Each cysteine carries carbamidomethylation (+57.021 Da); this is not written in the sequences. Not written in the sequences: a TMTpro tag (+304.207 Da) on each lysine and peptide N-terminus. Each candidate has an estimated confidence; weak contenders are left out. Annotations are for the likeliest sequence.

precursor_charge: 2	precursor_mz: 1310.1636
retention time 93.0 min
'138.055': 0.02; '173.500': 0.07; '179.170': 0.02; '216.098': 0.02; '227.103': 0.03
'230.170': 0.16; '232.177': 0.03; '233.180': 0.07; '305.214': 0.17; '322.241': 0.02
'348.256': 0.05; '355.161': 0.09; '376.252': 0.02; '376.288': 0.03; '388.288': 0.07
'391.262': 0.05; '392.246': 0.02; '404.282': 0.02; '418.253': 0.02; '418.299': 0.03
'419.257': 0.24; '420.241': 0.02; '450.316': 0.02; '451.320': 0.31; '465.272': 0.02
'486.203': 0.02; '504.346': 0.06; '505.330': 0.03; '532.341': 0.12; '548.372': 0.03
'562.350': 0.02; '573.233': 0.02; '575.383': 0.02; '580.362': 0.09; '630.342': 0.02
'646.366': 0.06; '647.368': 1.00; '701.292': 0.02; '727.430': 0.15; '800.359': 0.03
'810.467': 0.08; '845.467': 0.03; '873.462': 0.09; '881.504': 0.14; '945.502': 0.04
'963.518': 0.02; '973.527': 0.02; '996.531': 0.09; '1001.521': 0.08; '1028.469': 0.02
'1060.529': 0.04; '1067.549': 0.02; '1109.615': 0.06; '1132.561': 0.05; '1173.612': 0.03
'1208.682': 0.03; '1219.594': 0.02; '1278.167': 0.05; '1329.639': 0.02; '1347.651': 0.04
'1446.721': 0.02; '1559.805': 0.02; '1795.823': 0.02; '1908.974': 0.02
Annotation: y1 +K 451.32 | y2 +E 580.36 | y3 +F 727.43 | y5 +AM[Oxidation] 945.50 | y6 +D 1060.53 | y7 +L 1173.61 | b1 +N 419.26 | b2 +L 532.34 | b3 +D 647.37 | b5 +PE 873.46 | b6 +Q 1001.52 | b7 +M 1132.56 | b8 +S 1219.59 | b9 +Q 1347.65 | b10 +V 1446.72 | b11 +L 1559.81 | y2-H2O 562.35 | y4-CH4SO 810.47 | y5-CH4SO 881.50 | y6-CH4SO 996.53 | y7-CH4SO 1109.62 | y8-CH4SO 1208.68 | y14-CH4SO 1908.97 | b3-NH3 630.34 | b9-H2O 1329.64 | a1 391.26 | a2 504.35 | a5 845.47 | a6 973.53 | precursor-CH4SO++ 1278.17 | internal-SQ 216.10 | internal-PE 227.10 | internal-PEQ 355.16 | internal-PEQM 486.20 | internal-PEQMS 573.23 | internal-PEQMSQ 701.29 | whole tag 305.21
Rank 1: NLDPEQMSQVLDAM[Oxidation]FEK (99%)
Modifications: oxidation on M14; Monoisotopic mass: 2618.3217 Da; Species: Rattus norvegicus; Neutral mass: 2618.313 Da; Order not shown by the fragments: P4-E5, A13-M14

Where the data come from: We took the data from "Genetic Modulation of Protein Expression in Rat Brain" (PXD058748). The sample was prepared from Rattus norvegicus. Experimental condition: material: whole brain. Cleavage enzyme: trypsin. Which instrument and fragmentation? Orbitrap Fusion and HCD.